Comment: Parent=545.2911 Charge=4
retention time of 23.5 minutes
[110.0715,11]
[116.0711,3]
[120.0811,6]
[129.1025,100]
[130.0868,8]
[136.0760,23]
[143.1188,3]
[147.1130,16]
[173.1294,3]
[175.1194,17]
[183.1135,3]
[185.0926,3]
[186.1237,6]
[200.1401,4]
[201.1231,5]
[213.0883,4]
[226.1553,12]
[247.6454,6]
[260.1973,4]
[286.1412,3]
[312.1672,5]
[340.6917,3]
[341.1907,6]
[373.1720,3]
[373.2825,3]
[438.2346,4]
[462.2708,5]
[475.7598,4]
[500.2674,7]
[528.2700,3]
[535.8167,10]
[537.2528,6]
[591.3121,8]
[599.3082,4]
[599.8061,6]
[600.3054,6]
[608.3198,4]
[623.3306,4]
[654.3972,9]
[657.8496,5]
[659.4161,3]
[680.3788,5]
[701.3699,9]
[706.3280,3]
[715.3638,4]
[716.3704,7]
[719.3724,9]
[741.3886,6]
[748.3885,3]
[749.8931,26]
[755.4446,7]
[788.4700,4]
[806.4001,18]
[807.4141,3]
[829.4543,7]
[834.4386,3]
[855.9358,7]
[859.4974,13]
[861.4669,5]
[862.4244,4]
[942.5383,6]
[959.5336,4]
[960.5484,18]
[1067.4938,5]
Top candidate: GGKPKPDPSVQHVIDEYRR
ID confidence: 0.99
Modified residues: none; Molecular formula: C95H152N30O29; Precursor mass error: +0.5 ppm; Cleavages seen: 10 of 18; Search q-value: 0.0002; Source protein: Uncharacterized protein (LOC123143868, A0A3B6QEK4); Organism: Triticum aestivum; Order not fixed by the main ion series: G1-K5, Q11-H12, V13-D15, Y17-R18
Fragment annotation: 749.89 y12++, 136.08 Y immonium, 175.12 y1+, 110.07 H immonium, 701.37 y11++, 855.94 y14++, 500.27 y12+++, 741.39 y12-NH3++, 600.31 y9-NH3++ iso1, 247.65 y3++, 599.81 y9-NH3++, 312.17 y4++, 680.38 b7+, 657.85 y10++, 608.32 y9++, 475.76 y7++, 623.33 y4+, 599.31 y9-H2O++, 438.23 internal PKPD, 340.69 b7++, 834.44 b16-NH3++, 807.41 y13++

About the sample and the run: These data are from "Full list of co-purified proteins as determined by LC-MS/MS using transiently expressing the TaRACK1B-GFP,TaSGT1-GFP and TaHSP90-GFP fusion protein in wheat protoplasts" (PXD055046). Sampled organism(s): Triticum aestivum. Sample details: material: protoplasts; genotype: transient expression of TaSGT1-GFP; treatment: bait TaSGT1-GFP; time: 16 h after transfection; extract: immunoprecipitation eluate. Peptides were produced with trypsin as the protease. Fragmentation was carried out by HCD.